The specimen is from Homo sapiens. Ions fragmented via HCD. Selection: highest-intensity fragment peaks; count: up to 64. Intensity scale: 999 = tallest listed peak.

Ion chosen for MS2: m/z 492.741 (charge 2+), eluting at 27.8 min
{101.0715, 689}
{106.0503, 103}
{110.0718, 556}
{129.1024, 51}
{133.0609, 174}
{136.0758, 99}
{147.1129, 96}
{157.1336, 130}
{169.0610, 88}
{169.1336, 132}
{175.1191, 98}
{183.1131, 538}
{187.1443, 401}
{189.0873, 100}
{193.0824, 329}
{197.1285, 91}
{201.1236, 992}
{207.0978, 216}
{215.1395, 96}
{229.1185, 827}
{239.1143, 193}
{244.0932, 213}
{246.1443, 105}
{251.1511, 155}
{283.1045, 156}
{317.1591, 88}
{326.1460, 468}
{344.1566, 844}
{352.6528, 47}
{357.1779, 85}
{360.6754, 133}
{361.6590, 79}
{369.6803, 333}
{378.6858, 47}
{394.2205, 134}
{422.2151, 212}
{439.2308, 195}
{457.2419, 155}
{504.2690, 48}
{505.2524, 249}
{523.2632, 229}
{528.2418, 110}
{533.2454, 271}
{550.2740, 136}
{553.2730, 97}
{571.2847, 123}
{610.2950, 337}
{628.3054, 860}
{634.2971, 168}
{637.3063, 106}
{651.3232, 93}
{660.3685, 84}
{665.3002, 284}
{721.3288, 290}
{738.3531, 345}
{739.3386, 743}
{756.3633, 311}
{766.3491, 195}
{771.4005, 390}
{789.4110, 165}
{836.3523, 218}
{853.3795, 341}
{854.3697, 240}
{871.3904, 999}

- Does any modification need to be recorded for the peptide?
  No modifications to list.

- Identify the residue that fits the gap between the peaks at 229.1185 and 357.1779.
  The two peaks differ by 128.0594; this matches glutamine (Q), residue mass 128.0586.

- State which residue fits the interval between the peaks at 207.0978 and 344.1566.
  The match is histidine (H): gap 137.0588, residue mass 137.0589.

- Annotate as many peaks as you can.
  {"101.0715": "imm Q", "106.0503": "y1", "110.0718": "imm H", "189.0873": "y2-H2O", "201.1236": "a2", "207.0978": "y2", "229.1185": "b2", "239.1143": "int(HT)", "244.0932": "int(DQ)", "251.1511": "int(LH)", "326.1460": "y3-H2O", "344.1566": "y3", "357.1779": "b3", "369.6803": "y7-H2O(2+)", "378.6858": "y7(2+)", "422.2151": "int(GNLH)", "439.2308": "y4-H2O", "457.2419": "y4", "528.2418": "b5", "553.2730": "y5-H2O", "571.2847": "y5", "610.2950": "y6-H2O", "628.3054": "y6", "738.3531": "y7-H2O", "739.3386": "y7-NH3", "756.3633": "y7", "853.3795": "y8-H2O", "854.3697": "y8-NH3", "871.3904": "y8"}

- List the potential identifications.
  LDQGNLHTS (confidence 99%)

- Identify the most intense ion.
  m/z 871.3904 is assigned as y8, that is, the last 8 residues (DQGNLHTS), charge 1+.

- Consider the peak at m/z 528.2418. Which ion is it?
  m/z 528.2418 = b5; the first 5 residues (LDQGN), charge 1+.